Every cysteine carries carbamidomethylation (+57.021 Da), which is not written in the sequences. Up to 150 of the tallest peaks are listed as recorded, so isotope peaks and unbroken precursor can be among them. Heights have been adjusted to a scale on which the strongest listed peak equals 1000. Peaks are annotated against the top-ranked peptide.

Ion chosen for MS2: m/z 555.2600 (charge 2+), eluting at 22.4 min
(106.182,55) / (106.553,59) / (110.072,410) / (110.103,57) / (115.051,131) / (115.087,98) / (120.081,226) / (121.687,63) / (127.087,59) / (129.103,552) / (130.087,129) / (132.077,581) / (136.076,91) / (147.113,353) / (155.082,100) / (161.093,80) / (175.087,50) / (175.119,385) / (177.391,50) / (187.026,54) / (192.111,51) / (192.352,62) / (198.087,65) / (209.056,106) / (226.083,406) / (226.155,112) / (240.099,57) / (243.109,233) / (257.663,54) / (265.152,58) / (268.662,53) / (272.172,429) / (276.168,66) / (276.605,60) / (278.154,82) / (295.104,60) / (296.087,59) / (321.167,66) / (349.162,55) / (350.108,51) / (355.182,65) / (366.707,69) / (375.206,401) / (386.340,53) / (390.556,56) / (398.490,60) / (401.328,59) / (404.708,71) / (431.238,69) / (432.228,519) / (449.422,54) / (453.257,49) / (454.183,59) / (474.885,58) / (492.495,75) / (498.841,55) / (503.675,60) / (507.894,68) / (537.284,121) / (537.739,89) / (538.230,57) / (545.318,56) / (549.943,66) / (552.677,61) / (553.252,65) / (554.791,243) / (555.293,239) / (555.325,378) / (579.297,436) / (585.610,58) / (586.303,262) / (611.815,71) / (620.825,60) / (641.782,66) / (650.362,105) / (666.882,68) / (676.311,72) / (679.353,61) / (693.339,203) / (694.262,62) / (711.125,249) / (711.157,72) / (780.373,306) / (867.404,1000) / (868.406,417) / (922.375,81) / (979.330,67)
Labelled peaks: 147.113: y1, 278.154: y2, 375.206: y3, 432.228: y4, 579.297: y5, 693.339: y6, 780.373: y7, 867.404: y8, 243.109: b2, 129.103: y1-H2O, 130.087: y1-NH3, 676.311: y6-NH3, 226.083: b2-NH3, 120.081: imm. F, 868.406: y8 isotope
Match: NQSSNFGPMK, probability 0.99
PTMs: none | Calculated mass: 1108.4971 Da | Backbone bonds with an ion: 8 of 9 | Order not shown by the fragments: N1-Q2

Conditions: In terms of species, the sample is from Homo sapiens. Fragmentation used: HCD.